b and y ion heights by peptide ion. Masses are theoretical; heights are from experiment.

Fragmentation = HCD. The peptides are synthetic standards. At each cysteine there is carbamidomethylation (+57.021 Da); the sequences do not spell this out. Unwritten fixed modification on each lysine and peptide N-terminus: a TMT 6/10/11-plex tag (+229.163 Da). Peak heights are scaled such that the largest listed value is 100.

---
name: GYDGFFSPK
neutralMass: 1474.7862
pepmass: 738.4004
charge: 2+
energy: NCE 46
peakList:
  - {mass_to_charge: 287.192, rel: 50, ion: "b_1"}
  - {mass_to_charge: 376.276, rel: 36, ion: "y_1"}
  - {mass_to_charge: 450.255, rel: 20, ion: "b_2"}
  - {mass_to_charge: 473.328, rel: 73, ion: "y_2"}
  - {mass_to_charge: 560.361, rel: 15, ion: "y_3"}
  - {mass_to_charge: 565.282, rel: 100, ion: "b_3"}
  - {mass_to_charge: 622.303, rel: 54, ion: "b_4"}
  - {mass_to_charge: 707.429, rel: 5, ion: "y_4"}
  - {mass_to_charge: 769.372, rel: 31, ion: "b_5"}
  - {mass_to_charge: 911.519, rel: 3, ion: "y_6"}
  - {mass_to_charge: 916.440, rel: 10, ion: "b_6"}
  - {mass_to_charge: 1003.472, rel: 2, ion: "b_7"}

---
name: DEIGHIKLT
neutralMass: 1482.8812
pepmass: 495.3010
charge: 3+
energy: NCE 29
peakList:
  - {mass_to_charge: 345.197, rel: 3, ion: "b_1"}
  - {mass_to_charge: 391.206, rel: 100, ion: "b_5(2+)"}
  - {mass_to_charge: 420.779, rel: 14, ion: "y_5(2+)"}
  - {mass_to_charge: 447.748, rel: 20, ion: "b_6(2+)"}
  - {mass_to_charge: 449.290, rel: 3, ion: "y_6(2+)"}
  - {mass_to_charge: 474.240, rel: 14, ion: "b_2"}
  - {mass_to_charge: 505.832, rel: 3, ion: "y_7(2+)"}
  - {mass_to_charge: 587.324, rel: 5, ion: "b_3"}
  - {mass_to_charge: 590.407, rel: 51, ion: "y_3"}
  - {mass_to_charge: 626.377, rel: 5, ion: "b_7(2+)"}
  - {mass_to_charge: 644.345, rel: 46, ion: "b_4"}
  - {mass_to_charge: 703.492, rel: 22, ion: "y_4"}
  - {mass_to_charge: 781.404, rel: 12, ion: "b_5"}

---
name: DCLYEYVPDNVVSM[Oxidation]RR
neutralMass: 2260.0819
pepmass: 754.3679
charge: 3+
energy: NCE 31
peakList:
  - {mass_to_charge: 166.114, rel: 2, ion: "y_2(2+)"}
  - {mass_to_charge: 175.119, rel: 22, ion: "y_1"}
  - {mass_to_charge: 239.631, rel: 1, ion: "y_3(2+)"}
  - {mass_to_charge: 283.147, rel: 2, ion: "y_4(2+)"}
  - {mass_to_charge: 331.220, rel: 2, ion: "y_2"}
  - {mass_to_charge: 332.682, rel: 2, ion: "y_5(2+)"}
  - {mass_to_charge: 345.197, rel: 15, ion: "b_1"}
  - {mass_to_charge: 382.216, rel: 3, ion: "y_6(2+)"}
  - {mass_to_charge: 439.237, rel: 94, ion: "y_7(2+)"}
  - {mass_to_charge: 496.751, rel: 1, ion: "y_8(2+)"}
  - {mass_to_charge: 505.228, rel: 7, ion: "b_2"}
  - {mass_to_charge: 545.277, rel: 30, ion: "y_9(2+)"}
  - {mass_to_charge: 565.287, rel: 3, ion: "y_4"}
  - {mass_to_charge: 594.811, rel: 4, ion: "y_10(2+)"}
  - {mass_to_charge: 618.312, rel: 30, ion: "b_3"}
  - {mass_to_charge: 664.356, rel: 3, ion: "y_5"}
  - {mass_to_charge: 676.343, rel: 16, ion: "y_11(2+)"}
  - {mass_to_charge: 740.864, rel: 3, ion: "y_12(2+)"}
  - {mass_to_charge: 763.424, rel: 2, ion: "y_6"}
  - {mass_to_charge: 781.375, rel: 26, ion: "b_4"}
  - {mass_to_charge: 822.396, rel: 6, ion: "y_13(2+)"}
  - {mass_to_charge: 877.467, rel: 3, ion: "y_7"}
  - {mass_to_charge: 878.938, rel: 2, ion: "y_14(2+)"}
  - {mass_to_charge: 910.418, rel: 100, ion: "b_5"}
  - {mass_to_charge: 958.953, rel: 11, ion: "y_15(2+)"}
  - {mass_to_charge: 992.494, rel: 3, ion: "y_8"}
  - {mass_to_charge: 1043.992, rel: 8, ion: "b_15(2+)"}
  - {mass_to_charge: 1073.481, rel: 78, ion: "b_6"}
  - {mass_to_charge: 1089.547, rel: 16, ion: "y_9"}
  - {mass_to_charge: 1172.550, rel: 55, ion: "b_7"}
  - {mass_to_charge: 1384.629, rel: 26, ion: "b_9"}

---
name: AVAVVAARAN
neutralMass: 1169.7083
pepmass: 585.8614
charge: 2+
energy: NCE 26
peakList:
  - {mass_to_charge: 133.061, rel: 28, ion: "y_1"}
  - {mass_to_charge: 204.098, rel: 8, ion: "y_2"}
  - {mass_to_charge: 301.207, rel: 64, ion: "b_1"}
  - {mass_to_charge: 400.276, rel: 67, ion: "b_2"}
  - {mass_to_charge: 431.236, rel: 12, ion: "y_4"}
  - {mass_to_charge: 471.313, rel: 30, ion: "b_3"}
  - {mass_to_charge: 484.316, rel: 100, ion: "b_8(2+)"}
  - {mass_to_charge: 502.273, rel: 19, ion: "y_5"}
  - {mass_to_charge: 519.835, rel: 34, ion: "b_9(2+)"}
  - {mass_to_charge: 601.342, rel: 37, ion: "y_6"}
  - {mass_to_charge: 669.450, rel: 41, ion: "b_5"}
  - {mass_to_charge: 700.410, rel: 25, ion: "y_7"}
  - {mass_to_charge: 740.487, rel: 19, ion: "b_6"}
  - {mass_to_charge: 771.447, rel: 46, ion: "y_8"}
  - {mass_to_charge: 870.516, rel: 44, ion: "y_9"}

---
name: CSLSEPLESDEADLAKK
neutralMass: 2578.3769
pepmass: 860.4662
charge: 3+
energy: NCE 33
peakList:
  - {mass_to_charge: 367.270, rel: 6, ion: "y_2(2+)"}
  - {mass_to_charge: 376.276, rel: 56, ion: "y_1"}
  - {mass_to_charge: 390.201, rel: 36, ion: "b_1"}
  - {mass_to_charge: 402.789, rel: 9, ion: "y_3(2+)"}
  - {mass_to_charge: 459.331, rel: 64, ion: "y_4(2+)"}
  - {mass_to_charge: 477.233, rel: 43, ion: "b_2"}
  - {mass_to_charge: 516.845, rel: 8, ion: "y_5(2+)"}
  - {mass_to_charge: 552.363, rel: 12, ion: "y_6(2+)"}
  - {mass_to_charge: 590.317, rel: 40, ion: "b_3"}
  - {mass_to_charge: 616.884, rel: 20, ion: "y_7(2+)"}
  - {mass_to_charge: 674.398, rel: 3, ion: "y_8(2+)"}
  - {mass_to_charge: 677.349, rel: 46, ion: "b_4"}
  - {mass_to_charge: 717.914, rel: 12, ion: "y_9(2+)"}
  - {mass_to_charge: 733.534, rel: 20, ion: "y_2"}
  - {mass_to_charge: 782.435, rel: 7, ion: "y_10(2+)"}
  - {mass_to_charge: 804.571, rel: 20, ion: "y_3"}
  - {mass_to_charge: 806.392, rel: 100, ion: "b_5"}
  - {mass_to_charge: 838.977, rel: 5, ion: "y_11(2+)"}
  - {mass_to_charge: 887.504, rel: 22, ion: "y_12(2+)"}
  - {mass_to_charge: 903.444, rel: 10, ion: "b_6"}
  - {mass_to_charge: 917.655, rel: 20, ion: "y_4"}
  - {mass_to_charge: 995.541, rel: 4, ion: "y_14(2+)"}
  - {mass_to_charge: 1016.528, rel: 14, ion: "b_7"}
  - {mass_to_charge: 1032.682, rel: 14, ion: "y_5"}
  - {mass_to_charge: 1052.083, rel: 3, ion: "y_15(2+)"}
  - {mass_to_charge: 1095.599, rel: 3, ion: "y_16(2+)"}
  - {mass_to_charge: 1102.562, rel: 4, ion: "b_16(2+)"}
  - {mass_to_charge: 1103.719, rel: 10, ion: "y_6"}
  - {mass_to_charge: 1145.571, rel: 13, ion: "b_8"}
  - {mass_to_charge: 1232.761, rel: 6, ion: "y_7"}
  - {mass_to_charge: 1347.630, rel: 9, ion: "b_10"}
  - {mass_to_charge: 1434.820, rel: 11, ion: "y_9"}
  - {mass_to_charge: 1476.673, rel: 3, ion: "b_11"}
  - {mass_to_charge: 1563.863, rel: 25, ion: "y_10"}
  - {mass_to_charge: 1662.737, rel: 9, ion: "b_13"}
  - {mass_to_charge: 1774.000, rel: 5, ion: "y_12"}

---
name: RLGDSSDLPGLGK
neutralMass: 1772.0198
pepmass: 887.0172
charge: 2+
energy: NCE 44
peakList:
  - {mass_to_charge: 376.276, rel: 46, ion: "y_1"}
  - {mass_to_charge: 386.271, rel: 57, ion: "b_1"}
  - {mass_to_charge: 423.238, rel: 3, ion: "b_6(2+)"}
  - {mass_to_charge: 433.297, rel: 55, ion: "y_2"}
  - {mass_to_charge: 480.751, rel: 15, ion: "b_7(2+)"}
  - {mass_to_charge: 499.355, rel: 7, ion: "b_2"}
  - {mass_to_charge: 546.381, rel: 11, ion: "y_3"}
  - {mass_to_charge: 556.377, rel: 17, ion: "b_3"}
  - {mass_to_charge: 603.403, rel: 12, ion: "y_4"}
  - {mass_to_charge: 671.404, rel: 100, ion: "b_4"}
  - {mass_to_charge: 700.456, rel: 63, ion: "y_5"}
  - {mass_to_charge: 758.436, rel: 4, ion: "b_5"}
  - {mass_to_charge: 813.540, rel: 17, ion: "y_6"}
  - {mass_to_charge: 845.468, rel: 8, ion: "b_6"}
  - {mass_to_charge: 960.495, rel: 81, ion: "b_7"}
  - {mass_to_charge: 1073.579, rel: 3, ion: "b_8"}
  - {mass_to_charge: 1102.631, rel: 3, ion: "y_9"}
  - {mass_to_charge: 1227.653, rel: 2, ion: "b_10"}

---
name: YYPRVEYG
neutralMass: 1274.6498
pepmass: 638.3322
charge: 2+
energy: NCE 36
peakList:
  - {mass_to_charge: 239.103, rel: 29, ion: "y_2"}
  - {mass_to_charge: 393.234, rel: 49, ion: "b_1"}
  - {mass_to_charge: 405.229, rel: 34, ion: "b_4(2+)"}
  - {mass_to_charge: 519.284, rel: 42, ion: "b_6(2+)"}
  - {mass_to_charge: 556.297, rel: 100, ion: "b_2"}
  - {mass_to_charge: 720.367, rel: 44, ion: "y_6"}
  - {mass_to_charge: 883.431, rel: 43, ion: "y_7"}

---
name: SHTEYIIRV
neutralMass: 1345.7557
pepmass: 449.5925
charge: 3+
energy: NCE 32
peakList:
  - {mass_to_charge: 118.086, rel: 5, ion: "y_1"}
  - {mass_to_charge: 227.634, rel: 53, ion: "b_2(2+)"}
  - {mass_to_charge: 250.681, rel: 2, ion: "y_4(2+)"}
  - {mass_to_charge: 274.187, rel: 10, ion: "y_2"}
  - {mass_to_charge: 278.158, rel: 50, ion: "b_3(2+)"}
  - {mass_to_charge: 317.202, rel: 26, ion: "b_1"}
  - {mass_to_charge: 332.213, rel: 1, ion: "y_5(2+)"}
  - {mass_to_charge: 342.679, rel: 46, ion: "b_4(2+)"}
  - {mass_to_charge: 387.271, rel: 53, ion: "y_3"}
  - {mass_to_charge: 424.211, rel: 15, ion: "b_5(2+)"}
  - {mass_to_charge: 454.261, rel: 88, ion: "b_2"}
  - {mass_to_charge: 480.753, rel: 1, ion: "b_6(2+)"}
  - {mass_to_charge: 500.355, rel: 60, ion: "y_4"}
  - {mass_to_charge: 537.295, rel: 8, ion: "b_7(2+)"}
  - {mass_to_charge: 555.309, rel: 8, ion: "b_3"}
  - {mass_to_charge: 663.419, rel: 100, ion: "y_5"}
  - {mass_to_charge: 684.351, rel: 13, ion: "b_4"}
  - {mass_to_charge: 792.461, rel: 36, ion: "y_6"}
  - {mass_to_charge: 847.415, rel: 4, ion: "b_5"}
  - {mass_to_charge: 893.509, rel: 9, ion: "y_7"}